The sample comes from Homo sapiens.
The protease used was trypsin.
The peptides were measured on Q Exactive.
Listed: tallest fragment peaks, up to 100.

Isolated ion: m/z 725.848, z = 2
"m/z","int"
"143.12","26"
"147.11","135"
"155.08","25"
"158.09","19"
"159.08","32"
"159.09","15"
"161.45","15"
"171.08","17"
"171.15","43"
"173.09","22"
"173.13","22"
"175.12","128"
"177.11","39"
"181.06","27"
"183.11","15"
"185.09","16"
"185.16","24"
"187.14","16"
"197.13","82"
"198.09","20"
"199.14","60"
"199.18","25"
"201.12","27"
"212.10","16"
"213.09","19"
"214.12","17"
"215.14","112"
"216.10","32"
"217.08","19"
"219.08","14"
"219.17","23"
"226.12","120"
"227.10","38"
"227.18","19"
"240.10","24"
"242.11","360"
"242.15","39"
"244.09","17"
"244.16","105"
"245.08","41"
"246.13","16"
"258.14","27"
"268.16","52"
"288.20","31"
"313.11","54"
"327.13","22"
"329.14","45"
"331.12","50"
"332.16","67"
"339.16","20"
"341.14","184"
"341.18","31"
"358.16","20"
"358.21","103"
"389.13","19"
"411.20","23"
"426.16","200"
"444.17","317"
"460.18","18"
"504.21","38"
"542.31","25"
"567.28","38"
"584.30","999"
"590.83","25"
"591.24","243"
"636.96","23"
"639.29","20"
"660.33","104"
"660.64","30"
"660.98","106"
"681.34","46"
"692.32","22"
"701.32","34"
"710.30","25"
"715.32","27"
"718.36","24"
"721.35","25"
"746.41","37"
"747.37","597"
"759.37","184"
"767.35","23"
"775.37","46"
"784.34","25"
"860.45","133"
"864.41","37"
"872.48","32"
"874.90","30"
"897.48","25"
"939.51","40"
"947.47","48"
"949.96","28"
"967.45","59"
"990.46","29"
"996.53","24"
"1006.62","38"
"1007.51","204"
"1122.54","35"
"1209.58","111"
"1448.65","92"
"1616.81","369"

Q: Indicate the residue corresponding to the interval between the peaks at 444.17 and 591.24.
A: Subtraction gives 147.07, which matches the residue mass of phenylalanine (F) (147.07).

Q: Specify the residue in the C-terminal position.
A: That is lysine (K).

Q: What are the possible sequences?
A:
* [Acetyl]-AQSDFLYPENPK - 99%

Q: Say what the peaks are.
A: y1 (147.11), y2 (244.16), y3 (358.21), y5 (584.30), y6 (747.37), y7 (860.45), y8 (1007.51), y9 (1122.54), y10 (1209.58), b2 (242.11), b3 (329.14), b4 (444.17), b5 (591.24), y3-NH3 (341.18), y5-NH3 (567.28), b4-H2O (426.16), a2 (214.12), int. QS-H2O (198.09), int. NP (212.10), int. QS (216.10), int. PE (227.10), int. EN (244.09), int. QSD-H2O (313.11), int. QSD (331.12), int. PEN (341.14), int. YPEN (504.21)

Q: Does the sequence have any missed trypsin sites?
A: None.

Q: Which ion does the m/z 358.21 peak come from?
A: The peak at m/z 358.21 is y3: the last 3 residues (NPK), charge 1+.